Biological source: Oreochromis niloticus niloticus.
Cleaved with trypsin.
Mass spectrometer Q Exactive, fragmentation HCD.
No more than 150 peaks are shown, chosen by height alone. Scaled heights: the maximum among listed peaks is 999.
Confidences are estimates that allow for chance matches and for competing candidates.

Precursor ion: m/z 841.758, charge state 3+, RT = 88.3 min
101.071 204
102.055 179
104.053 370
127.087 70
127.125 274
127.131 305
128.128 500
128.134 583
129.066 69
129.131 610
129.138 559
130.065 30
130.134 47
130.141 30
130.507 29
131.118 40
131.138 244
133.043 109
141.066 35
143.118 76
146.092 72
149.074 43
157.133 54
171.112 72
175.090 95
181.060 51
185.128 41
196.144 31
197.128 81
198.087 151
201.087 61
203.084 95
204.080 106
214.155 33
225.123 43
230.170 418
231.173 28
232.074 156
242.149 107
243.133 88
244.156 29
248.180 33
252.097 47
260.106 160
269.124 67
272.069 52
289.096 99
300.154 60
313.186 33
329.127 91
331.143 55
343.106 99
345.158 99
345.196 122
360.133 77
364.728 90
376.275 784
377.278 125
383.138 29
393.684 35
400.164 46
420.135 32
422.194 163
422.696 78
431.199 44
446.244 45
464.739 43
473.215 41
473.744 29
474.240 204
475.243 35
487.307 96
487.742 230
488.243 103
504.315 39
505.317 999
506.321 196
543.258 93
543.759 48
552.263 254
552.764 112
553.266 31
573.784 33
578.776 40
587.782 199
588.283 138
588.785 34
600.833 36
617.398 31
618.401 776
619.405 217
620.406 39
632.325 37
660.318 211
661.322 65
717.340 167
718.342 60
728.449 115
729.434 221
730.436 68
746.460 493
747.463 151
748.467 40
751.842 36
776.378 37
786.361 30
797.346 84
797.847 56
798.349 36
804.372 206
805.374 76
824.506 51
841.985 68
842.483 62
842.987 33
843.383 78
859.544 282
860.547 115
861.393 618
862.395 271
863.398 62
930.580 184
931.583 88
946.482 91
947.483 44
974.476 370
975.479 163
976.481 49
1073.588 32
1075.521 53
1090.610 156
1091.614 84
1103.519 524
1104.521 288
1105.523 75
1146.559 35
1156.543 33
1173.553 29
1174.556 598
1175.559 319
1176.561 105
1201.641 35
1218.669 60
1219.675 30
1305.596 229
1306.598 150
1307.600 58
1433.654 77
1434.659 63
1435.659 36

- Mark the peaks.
  - 376.275: y1+ +K(tmt)
- 505.317: y2+ +E
- 618.401: y3+ +L
- 746.460: y4+ +Q
- 859.544: y5+ +L
- 930.580: y6+ +A
- 1090.610: y7+ +C(cam)
- 1218.669: y8+ +Q
- 345.196: b1+ +(tmt)-D
- 474.240: b2+ +E
- 660.318: b3+ +W
- 717.340: b4+ +G
- 804.372: b5+ +S
- 861.393: b6+ +G
- 974.476: b7+ +L
- 1103.519: b8+ +E
- 1174.556: b9+ +A
- 1305.596: b10+ +M
- 1433.654: b11+ +Q
- 487.307: y2-H2O+
- 244.156: y2-H2O++
- 728.449: y4-H2O+
- 729.434: y4-NH3+
- 364.728: y4-H2O++
- 1073.588: y7-NH3+
- 1201.641: y8-NH3+
- 600.833: y8-H2O++
- 786.361: b5-H2O+
- 843.383: b6-H2O+
- 1156.543: b9-H2O+
- 446.244: a2+
- 632.325: a3+
- 776.378: a5+
- 946.482: a7+
- 1075.521: a8+
- 1146.559: a9+
- 143.118: internal-GL-CO
- 157.133: internal-AL-CO
- 171.112: internal-GL
- 175.090: internal-AM-CO
- 185.128: internal-AL
- 201.087: internal-EA
- 203.084: internal-AM
- 204.080: internal-C(cam)A-CO
- 214.155: internal-LQ-CO
- 225.123: internal-LE-H2O
- 232.074: internal-C(cam)A
- 242.149: internal-LQ
- 243.133: internal-LE
- 260.106: internal-MQ
- 289.096: internal-QC(cam)
- 300.154: internal-GLE
- 313.186: internal-ALQ
- 331.143: internal-AMQ
- 345.158: internal-C(cam)AL
- 360.133: internal-QC(cam)A
- 420.135: internal-MQC(cam)
- 473.215: internal-QC(cam)AL
- 101.071: Q immonium
- 102.055: E immonium
- 104.053: M immonium
- 133.043: C(cam) immonium
- 230.170: whole tag
- 127.125: tag reporter
- 127.131: tag reporter
- 128.128: tag reporter
- 128.134: tag reporter
- 129.131: tag reporter
- 129.138: tag reporter
- 130.134: tag reporter
- 130.141: tag reporter
- 131.138: tag reporter
- 231.173: whole tag iso1
- 377.278: y1+ iso1
- 475.243: b2+ iso1
- 506.321: y2+ iso1
- 619.405: y3+ iso1
- 620.406: y3+ iso2
- 661.322: b3+ iso1
- 718.342: b4+ iso1
- 730.436: y4-NH3+ iso1
- 747.463: y4+ iso1
- 748.467: y4+ iso2
- 805.374: b5+ iso1
- 860.547: y5+ iso1
- 862.395: b6+ iso1
- 863.398: b6+ iso2
- 931.583: y6+ iso1
- 947.483: a7+ iso1
- 975.479: b7+ iso1
- 976.481: b7+ iso2
- 1091.614: y7+ iso1
- 1104.521: b8+ iso1
- 1105.523: b8+ iso2
- 1175.559: b9+ iso1
- 1176.561: b9+ iso2
- 1219.675: y8+ iso1
- 1306.598: b10+ iso1
- 1307.600: b10+ iso2
- 1434.659: b11+ iso1
- 1435.659: b11+ iso2

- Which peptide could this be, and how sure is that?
  (tmt)-DEWGSGLEAMQC(cam)ALQLEK(tmt)
How sure: firm

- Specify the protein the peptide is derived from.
  Ferritin (A0A669CLG9), residues 151 to 168; the same sequence is also encoded elsewhere (other genes: 2).

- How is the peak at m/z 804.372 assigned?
  m/z 804.372 is identified as b5+, representing the first 5 residues (DEWGS), charge 1+.